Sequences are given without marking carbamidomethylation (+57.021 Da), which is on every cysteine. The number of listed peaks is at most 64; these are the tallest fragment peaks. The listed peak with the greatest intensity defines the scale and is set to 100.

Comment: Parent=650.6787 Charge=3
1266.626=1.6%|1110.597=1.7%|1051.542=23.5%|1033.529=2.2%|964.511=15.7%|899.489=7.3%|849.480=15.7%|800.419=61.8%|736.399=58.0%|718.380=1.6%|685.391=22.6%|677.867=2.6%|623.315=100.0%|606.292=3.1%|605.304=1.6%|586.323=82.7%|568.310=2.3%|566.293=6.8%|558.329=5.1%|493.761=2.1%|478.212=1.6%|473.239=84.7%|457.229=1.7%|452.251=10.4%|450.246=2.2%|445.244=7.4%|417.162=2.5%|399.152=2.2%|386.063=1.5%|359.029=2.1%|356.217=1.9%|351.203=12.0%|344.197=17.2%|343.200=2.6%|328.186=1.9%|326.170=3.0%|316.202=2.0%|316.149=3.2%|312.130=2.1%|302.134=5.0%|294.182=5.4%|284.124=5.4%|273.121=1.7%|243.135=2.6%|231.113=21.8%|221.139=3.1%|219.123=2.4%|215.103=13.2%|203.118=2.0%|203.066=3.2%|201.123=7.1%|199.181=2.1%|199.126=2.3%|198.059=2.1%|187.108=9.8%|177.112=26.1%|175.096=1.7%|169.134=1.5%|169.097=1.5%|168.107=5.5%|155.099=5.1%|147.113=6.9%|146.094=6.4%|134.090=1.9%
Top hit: [Delta:H(2)C(2)]-FGLELVDVSDLLGNTGFK
Confidence in the match: 90%
PTMs: an acetaldehyde adduct on the N-terminus
Calculated mass: 1949.0146 Da
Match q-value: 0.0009
Measured neutral mass: 1949.014 Da
Stretches of unproven order: F1-G2
Identified fragments: y6 at 623.315, b4 at 473.239, b5 at 586.323, b7 at 800.419, y7 at 736.399, y10 at 1051.542, b6 at 685.391, b2 at 231.113, b3 at 344.197, y8 at 849.480, y9 at 964.511, VD internal at 215.103, y3 at 351.203, y4 at 452.251, VS internal at 187.108, a4 at 445.244, b8 at 899.489, y1 at 147.113, y5 at 566.293, DVS-H2O internal at 284.124, y2 at 294.182, a5 at 558.329, DVS internal at 302.134, SDL internal at 316.149, SD internal at 203.066, y6-NH3 at 606.292, LE internal at 243.135, DVSD internal at 417.162, b5-H2O at 568.310, y10-H2O at 1033.529, a2 at 203.118, a3 at 316.202, LEL internal at 356.217, LVD internal at 328.186, GNT internal at 273.121, ELVD internal at 457.229, y6-H2O at 605.304, VS-H2O internal at 169.097

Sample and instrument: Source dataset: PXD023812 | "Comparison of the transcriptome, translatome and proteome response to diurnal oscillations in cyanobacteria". Biological source: Synechocystis sp. PCC 6803 substr. GT-I. The sample: strain: PCC 6803 substrain GT-I; material: cells; medium: BG-11; setting: turbidostat photobioreactor, artificial day-night light regime, 7% CO2. The sample was digested using trypsin. MS instrument: Q Exactive HF | fragmentation: HCD.